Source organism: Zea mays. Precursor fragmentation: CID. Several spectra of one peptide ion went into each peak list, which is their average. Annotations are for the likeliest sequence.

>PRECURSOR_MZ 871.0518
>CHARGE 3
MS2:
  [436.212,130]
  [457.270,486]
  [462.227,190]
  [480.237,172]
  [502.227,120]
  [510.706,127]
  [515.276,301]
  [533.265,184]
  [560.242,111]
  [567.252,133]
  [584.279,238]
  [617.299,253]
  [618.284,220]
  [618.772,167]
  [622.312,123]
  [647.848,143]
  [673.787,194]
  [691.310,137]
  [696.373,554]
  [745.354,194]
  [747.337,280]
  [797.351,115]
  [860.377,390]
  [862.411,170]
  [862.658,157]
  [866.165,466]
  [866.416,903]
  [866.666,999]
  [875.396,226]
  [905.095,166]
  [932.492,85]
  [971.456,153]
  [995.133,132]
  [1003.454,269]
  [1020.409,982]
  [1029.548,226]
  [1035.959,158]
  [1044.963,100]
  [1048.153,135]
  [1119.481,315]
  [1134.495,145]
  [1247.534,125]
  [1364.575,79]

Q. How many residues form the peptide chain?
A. Residues: 22.

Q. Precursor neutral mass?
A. 2610.134 Da, which is the difference m/z − 1.00728 multiplied by 3.

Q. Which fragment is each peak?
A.
436.212	b5-NH3
457.270	y4
510.706	y8++
560.242	y9++
567.252	b6-NH3
584.279	b6
617.299	y5
745.354	y6
747.337	b7
860.377	y7
875.396	b8
1003.454	b9
1020.409	y8
1119.481	y9
1134.495	b10
1247.534	y10
1364.575	b12

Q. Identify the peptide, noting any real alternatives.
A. QIGPGMYQQMTEQVC[Carbamidomethyl]DQC[Carbamidomethyl]PNVK [firm]

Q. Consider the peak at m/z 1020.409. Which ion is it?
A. The peak at m/z 1020.409 is the ion y8, which here means the last 8 residues (CDQCPNVK), charge 1+.

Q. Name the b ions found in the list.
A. b6, b7, b8, b9, b10 and b12.